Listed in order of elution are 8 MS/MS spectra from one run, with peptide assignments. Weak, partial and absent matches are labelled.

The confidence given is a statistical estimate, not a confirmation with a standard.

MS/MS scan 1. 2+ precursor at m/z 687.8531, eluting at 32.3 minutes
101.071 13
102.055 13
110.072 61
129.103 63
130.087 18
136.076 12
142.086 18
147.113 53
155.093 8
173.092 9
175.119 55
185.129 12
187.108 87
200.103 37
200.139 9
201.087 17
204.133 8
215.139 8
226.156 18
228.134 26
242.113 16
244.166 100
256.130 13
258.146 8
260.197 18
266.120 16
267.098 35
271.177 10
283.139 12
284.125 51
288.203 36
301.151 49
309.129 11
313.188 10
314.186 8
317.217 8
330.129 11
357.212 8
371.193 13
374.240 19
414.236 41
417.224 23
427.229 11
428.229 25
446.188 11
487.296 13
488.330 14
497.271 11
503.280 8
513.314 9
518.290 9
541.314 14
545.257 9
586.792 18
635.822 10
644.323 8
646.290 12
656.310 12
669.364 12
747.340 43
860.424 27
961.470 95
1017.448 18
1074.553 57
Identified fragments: {"y1": 147.113, "y2": 244.166, "b3": 309.129, "b4": 446.188, "b5": 545.257, "b6": 644.323, "b9": 1017.448, "y1-H2O": 129.103, "y1-NH3": 130.087, "y2-H2O": 226.156, "E immonium": 102.055, "H immonium": 110.072}
Possible identities:
- NGHHVVDEEIPK selected as M+1 (very likely, 85%)
- other (long shot, 15%)
Elemental formula: C59H92N18O20; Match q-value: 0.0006

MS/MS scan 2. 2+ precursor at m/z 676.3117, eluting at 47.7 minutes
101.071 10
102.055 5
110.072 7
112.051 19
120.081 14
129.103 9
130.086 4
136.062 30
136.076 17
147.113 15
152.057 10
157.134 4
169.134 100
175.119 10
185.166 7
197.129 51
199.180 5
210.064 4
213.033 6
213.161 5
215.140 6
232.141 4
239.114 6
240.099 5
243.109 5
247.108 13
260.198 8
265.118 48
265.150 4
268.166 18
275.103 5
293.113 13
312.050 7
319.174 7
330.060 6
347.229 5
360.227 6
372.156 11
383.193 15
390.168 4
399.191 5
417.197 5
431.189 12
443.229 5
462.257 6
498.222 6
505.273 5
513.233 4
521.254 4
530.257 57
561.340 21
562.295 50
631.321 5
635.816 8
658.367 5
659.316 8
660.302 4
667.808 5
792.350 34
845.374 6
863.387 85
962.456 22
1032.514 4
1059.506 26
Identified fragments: nothing assigned
Possible identities: none found

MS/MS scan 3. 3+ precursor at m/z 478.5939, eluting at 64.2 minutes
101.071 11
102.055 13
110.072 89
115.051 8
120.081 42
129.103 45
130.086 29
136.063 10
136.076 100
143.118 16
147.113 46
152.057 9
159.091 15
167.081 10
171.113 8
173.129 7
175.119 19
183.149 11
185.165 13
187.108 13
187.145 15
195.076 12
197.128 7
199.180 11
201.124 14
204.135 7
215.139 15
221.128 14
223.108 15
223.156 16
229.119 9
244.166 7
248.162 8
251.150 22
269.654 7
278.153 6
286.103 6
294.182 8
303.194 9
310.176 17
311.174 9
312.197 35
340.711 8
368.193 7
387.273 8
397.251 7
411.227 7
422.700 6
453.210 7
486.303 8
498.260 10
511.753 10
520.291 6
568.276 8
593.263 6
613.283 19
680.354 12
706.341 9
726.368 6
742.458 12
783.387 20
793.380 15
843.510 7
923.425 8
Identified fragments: {"y1": 147.113, "y2": 310.176, "y3": 411.227, "y4": 498.260, "y5": 613.283, "y6": 726.368, "y7": 783.387, "b2": 251.150, "b4²⁺": 269.654, "y1-H2O": 129.103, "y1-NH3": 130.086, "b4-H2O": 520.291, "a2": 223.156, "H immonium": 110.072, "Y immonium": 136.076}
Possible identities:
- HLK[Carboxymethyl]TIGLDSTYK (likely, 75%)
- other (long shot, 25%)

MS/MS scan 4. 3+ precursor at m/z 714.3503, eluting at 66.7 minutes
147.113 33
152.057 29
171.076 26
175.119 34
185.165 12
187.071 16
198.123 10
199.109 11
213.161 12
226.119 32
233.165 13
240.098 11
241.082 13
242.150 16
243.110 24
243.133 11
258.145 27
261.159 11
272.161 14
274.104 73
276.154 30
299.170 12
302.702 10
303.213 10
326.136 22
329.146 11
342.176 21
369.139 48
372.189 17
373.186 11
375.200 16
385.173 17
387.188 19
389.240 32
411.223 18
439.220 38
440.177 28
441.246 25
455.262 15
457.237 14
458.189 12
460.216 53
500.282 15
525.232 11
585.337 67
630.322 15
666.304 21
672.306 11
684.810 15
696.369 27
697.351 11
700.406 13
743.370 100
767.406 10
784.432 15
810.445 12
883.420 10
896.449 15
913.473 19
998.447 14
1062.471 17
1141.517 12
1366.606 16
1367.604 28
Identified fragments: {"y1": 175.119, "y4": 460.216, "y6": 630.322, "y7": 743.370, "y7²⁺": 372.189, "y13²⁺": 666.304, "b2": 213.161, "b4": 455.262, "b8": 810.445, "a2": 185.165, "int. QVA": 299.170, "int. GVDG": 329.146, "int. VNQ": 342.176, "int. P[Oxidation]GVD": 385.173, "int. VNQV": 441.246}
Possible identities:
- IVNQVAGQP[Oxidation]GVDGM[Oxidation]P[Oxidation]GLP[Oxidation]GDR (toss-up, 40%)
- other (toss-up, 60%)

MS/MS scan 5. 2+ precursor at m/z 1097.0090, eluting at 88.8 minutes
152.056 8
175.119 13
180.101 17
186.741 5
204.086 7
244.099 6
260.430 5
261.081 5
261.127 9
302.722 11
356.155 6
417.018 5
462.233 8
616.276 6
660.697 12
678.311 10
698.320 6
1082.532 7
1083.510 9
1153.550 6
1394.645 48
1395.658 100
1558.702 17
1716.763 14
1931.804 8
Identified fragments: {"y1": 175.119, "y4": 462.233, "y6": 678.311, "y10": 1082.532, "y11": 1153.550, "y14": 1394.645, "b2": 261.127, "b6-H2O": 616.276, "y14+i": 1395.658}
Possible identities:
- LM[Oxidation]SQGTYPGSAGFTVSETGER selected as M+2 (very likely, 90%)
Elemental formula: C92H143N25O35S; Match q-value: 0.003

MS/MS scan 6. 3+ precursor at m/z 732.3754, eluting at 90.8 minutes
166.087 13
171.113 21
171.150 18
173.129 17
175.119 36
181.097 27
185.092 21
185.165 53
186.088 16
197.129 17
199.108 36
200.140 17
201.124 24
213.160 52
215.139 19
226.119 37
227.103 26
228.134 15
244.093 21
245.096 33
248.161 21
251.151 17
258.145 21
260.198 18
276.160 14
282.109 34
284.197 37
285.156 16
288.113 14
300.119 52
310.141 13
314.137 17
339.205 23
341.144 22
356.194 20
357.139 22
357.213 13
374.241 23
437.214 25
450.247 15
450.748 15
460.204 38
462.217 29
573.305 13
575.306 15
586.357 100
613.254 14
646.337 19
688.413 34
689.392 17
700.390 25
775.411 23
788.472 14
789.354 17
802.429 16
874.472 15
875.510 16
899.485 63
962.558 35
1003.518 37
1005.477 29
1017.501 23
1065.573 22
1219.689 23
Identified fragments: {"y2": 248.161, "y5": 586.357, "y7": 802.429, "y8": 899.485, "y8²⁺": 450.247, "b2": 213.160, "b3": 284.197, "a2": 185.165, "int. AGP": 226.119, "int. PSD-H2O": 282.109, "int. AVN": 285.156, "int. PSD": 300.119, "int. DPT": 314.137, "int. PQI": 339.205, "int. DPQ": 341.144, "int. AVNA": 356.194, "int. GPSD": 357.139, "y8²⁺+i": 450.748}
Possible identities:
- VIAVNAAGPSDPSDPTDPQITK selected as M+2 (very likely, 90%)
Elemental formula: C94H153N25O35; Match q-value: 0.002

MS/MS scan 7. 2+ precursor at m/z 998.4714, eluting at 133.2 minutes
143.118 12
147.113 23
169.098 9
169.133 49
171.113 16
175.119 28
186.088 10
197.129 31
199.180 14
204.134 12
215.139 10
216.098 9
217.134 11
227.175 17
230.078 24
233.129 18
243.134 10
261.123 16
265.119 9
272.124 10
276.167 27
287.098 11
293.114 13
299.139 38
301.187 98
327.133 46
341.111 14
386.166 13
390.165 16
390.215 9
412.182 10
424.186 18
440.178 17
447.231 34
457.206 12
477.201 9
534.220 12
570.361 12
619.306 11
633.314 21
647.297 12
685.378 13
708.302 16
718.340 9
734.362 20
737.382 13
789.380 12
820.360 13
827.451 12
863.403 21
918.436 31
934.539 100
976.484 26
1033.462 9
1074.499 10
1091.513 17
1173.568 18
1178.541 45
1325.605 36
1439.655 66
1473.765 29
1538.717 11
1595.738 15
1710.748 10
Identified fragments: {"y1": 175.119, "y2": 276.167, "y6": 708.302, "y8": 918.436, "y9": 1033.462, "y14²⁺": 820.360, "b2": 227.175, "a2": 199.180}
Possible identities:
- LLEPFSQM[Oxidation]DPIGMEDTR selected as M+1 (likely, 75%)
- other (long shot, 25%)

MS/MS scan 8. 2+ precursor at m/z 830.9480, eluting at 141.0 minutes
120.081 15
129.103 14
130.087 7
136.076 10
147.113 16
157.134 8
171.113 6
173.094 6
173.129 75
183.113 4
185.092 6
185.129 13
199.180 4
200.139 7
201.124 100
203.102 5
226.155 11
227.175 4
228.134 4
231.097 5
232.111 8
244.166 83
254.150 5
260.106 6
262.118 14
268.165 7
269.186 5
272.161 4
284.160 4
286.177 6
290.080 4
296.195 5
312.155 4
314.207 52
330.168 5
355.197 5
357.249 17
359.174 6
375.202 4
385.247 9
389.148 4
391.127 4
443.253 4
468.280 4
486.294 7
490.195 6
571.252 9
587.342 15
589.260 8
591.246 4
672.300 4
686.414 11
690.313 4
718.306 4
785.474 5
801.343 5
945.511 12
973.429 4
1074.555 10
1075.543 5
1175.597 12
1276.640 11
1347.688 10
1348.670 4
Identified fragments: {"y1": 147.113, "y2": 244.166, "y3": 357.249, "y6": 686.414, "y7": 785.474, "y8": 945.511, "y11": 1276.640, "y12": 1347.688, "b2": 201.124, "b3": 314.207, "b4": 385.247, "b5": 486.294, "b6": 587.342, "b10": 1074.555, "b11": 1175.597, "y1-H2O": 129.103, "y1-NH3": 130.087, "y2-H2O": 226.155, "b2-H2O": 183.113, "b3-H2O": 296.195, "b5-H2O": 468.280, "a2": 173.129, "int. LA-CO": 157.134, "int. AT": 173.094, "int. TT-H2O": 185.092, "int. LA": 185.129, "int. LL-CO": 199.180, "int. TT": 203.102, "int. LL": 227.175, "int. TE": 231.097, "int. C[Carbamidomethyl]V-CO": 232.111, "int. C[Carbamidomethyl]V": 260.106, "int. LAT-H2O": 268.165, "int. LAT": 286.177, "int. EC[Carbamidomethyl]": 290.080, "int. VTE-H2O": 312.155, "int. VTE": 330.168, "int. C[Carbamidomethyl]VV": 359.174, "int. EC[Carbamidomethyl]V": 389.148, "int. TEC[Carbamidomethyl]": 391.127, "int. VTEI": 443.253, "int. TEC[Carbamidomethyl]V": 490.195}
Possible identities:
- SLLATTEC[Carbamidomethyl]VVTEIPK (near certain, 99%)
Elemental formula: C72H125N17O25S; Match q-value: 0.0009

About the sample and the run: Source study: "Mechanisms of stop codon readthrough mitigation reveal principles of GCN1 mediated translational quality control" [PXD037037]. Species in the dataset: Caenorhabditis elegans and Homo sapiens. Proteolytic enzyme: trypsin. Acquisition: HCD on Q Exactive HF.